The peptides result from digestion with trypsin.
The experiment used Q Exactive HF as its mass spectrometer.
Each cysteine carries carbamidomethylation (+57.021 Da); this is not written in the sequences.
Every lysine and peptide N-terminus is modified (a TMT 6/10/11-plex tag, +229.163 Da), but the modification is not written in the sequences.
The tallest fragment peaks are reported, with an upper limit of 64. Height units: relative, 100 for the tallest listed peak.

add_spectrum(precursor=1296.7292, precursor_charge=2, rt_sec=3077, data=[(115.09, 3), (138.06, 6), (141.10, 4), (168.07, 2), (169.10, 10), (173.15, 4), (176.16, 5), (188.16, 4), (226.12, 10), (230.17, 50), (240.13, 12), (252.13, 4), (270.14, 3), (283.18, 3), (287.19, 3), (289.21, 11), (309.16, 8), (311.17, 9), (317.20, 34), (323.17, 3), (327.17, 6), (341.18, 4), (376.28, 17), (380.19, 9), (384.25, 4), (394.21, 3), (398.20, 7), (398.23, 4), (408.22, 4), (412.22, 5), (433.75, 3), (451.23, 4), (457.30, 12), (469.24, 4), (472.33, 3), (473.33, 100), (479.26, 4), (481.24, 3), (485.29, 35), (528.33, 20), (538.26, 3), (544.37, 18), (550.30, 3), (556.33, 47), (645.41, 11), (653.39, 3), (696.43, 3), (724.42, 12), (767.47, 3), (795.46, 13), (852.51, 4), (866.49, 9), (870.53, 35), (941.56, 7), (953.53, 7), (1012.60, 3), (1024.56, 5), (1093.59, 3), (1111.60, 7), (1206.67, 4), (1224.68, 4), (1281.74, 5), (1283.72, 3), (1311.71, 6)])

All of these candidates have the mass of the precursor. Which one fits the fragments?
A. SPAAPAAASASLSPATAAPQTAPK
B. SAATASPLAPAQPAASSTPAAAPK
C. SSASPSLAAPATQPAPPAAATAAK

A: SPAAPAAASASLSPATAAPQTAPK. Count the b and y ions that match: 20 for A, 4 for B and 2 for C.

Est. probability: 99%
Assignments: {"141.10": "internal PA-CO", "169.10": "internal PA", "226.12": "internal PQ", "230.17": "intact tag", "240.13": "internal PAA", "252.13": "internal PAT-H2O", "270.14": "internal PAT", "289.21": "a1", "309.16": "internal PQT-H2O", "311.17": "internal AAPA", "317.20": "b1", "327.17": "internal PQT", "341.18": "internal PATA", "376.28": "y1", "398.20": "internal APQT", "408.22": "internal PAAPA", "412.22": "internal PATAA", "457.30": "a3", "469.24": "internal PAAASA", "473.33": "y2", "479.26": "internal PAAPAA", "485.29": "b3", "528.33": "a4", "544.37": "y3", "556.33": "b4", "645.41": "y4", "653.39": "b5", "696.43": "a6", "724.42": "b6", "767.47": "a7", "795.46": "b7", "852.51": "y6-H2O", "866.49": "b8", "870.53": "y6", "941.56": "y7", "953.53": "b9", "1012.60": "y8", "1024.56": "b10", "1093.59": "b11-H2O", "1111.60": "b11", "1206.67": "b12-H2O", "1224.68": "b12", "1281.74": "y11", "1283.72": "a13", "1311.71": "b13"}